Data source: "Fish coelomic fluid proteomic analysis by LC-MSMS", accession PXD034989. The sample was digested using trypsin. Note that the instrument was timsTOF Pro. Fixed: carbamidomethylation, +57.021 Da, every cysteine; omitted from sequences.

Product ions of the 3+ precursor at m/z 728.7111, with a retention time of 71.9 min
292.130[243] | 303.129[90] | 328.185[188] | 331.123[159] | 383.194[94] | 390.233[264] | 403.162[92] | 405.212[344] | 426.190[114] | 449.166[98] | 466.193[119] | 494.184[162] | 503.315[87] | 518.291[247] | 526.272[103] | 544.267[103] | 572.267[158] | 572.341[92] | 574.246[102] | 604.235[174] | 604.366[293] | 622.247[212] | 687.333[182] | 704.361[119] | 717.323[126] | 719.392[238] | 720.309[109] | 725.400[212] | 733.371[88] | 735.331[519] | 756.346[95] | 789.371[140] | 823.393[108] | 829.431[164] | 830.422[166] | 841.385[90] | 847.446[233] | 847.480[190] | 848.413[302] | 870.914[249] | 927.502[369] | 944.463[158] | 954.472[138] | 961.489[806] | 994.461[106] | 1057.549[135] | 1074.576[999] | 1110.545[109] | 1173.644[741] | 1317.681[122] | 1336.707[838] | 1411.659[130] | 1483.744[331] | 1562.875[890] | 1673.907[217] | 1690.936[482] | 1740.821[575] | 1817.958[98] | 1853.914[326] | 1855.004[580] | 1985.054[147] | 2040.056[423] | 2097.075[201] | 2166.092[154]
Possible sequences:
1) SGGEYQLIYVLNQDTIKDK (confidence 0.99)
Calculated mass: 2183.1110 Da; Explained intensity: 66%; Bonds covered: 15 of 18; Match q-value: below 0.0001; Protein: Complement component C9 (c9, A0A1S3LT49)
Marked peaks: 292.130 YQ internal | 303.129 a(4) | 331.123 b(4) | 390.233 y(3) | 405.212 YQL internal | 466.193 a(5) | 494.184 b(5) | 503.315 y(4) | 604.235 b(6)-H2O | 604.366 y(5) | 622.247 b(6) | 717.323 b(7)-H2O | 719.392 y(6) | 725.400 y(12)++ | 735.331 b(7) | 829.431 y(7)-H2O | 830.422 y(7)-NH3 | 847.446 y(7) | 848.413 b(8) | 927.502 y(15)++ | 944.463 y(8)-NH3 | 961.489 y(8) | 1057.549 y(9)-NH3 | 1074.576 y(9) | 1110.545 b(10) | 1173.644 y(10) | 1336.707 y(11) | 1562.875 y(13) | 1673.907 y(14)-NH3 | 1690.936 y(14) | 2040.056 y(17) | 2097.075 y(18)
Probably mixed in: DVILPCPAFNVINGGSHAGNK, 3+, precursor 727.37. Ions: 328.185 b(3) | 526.272 y(5) | 841.385 y(9) | 954.472 y(10)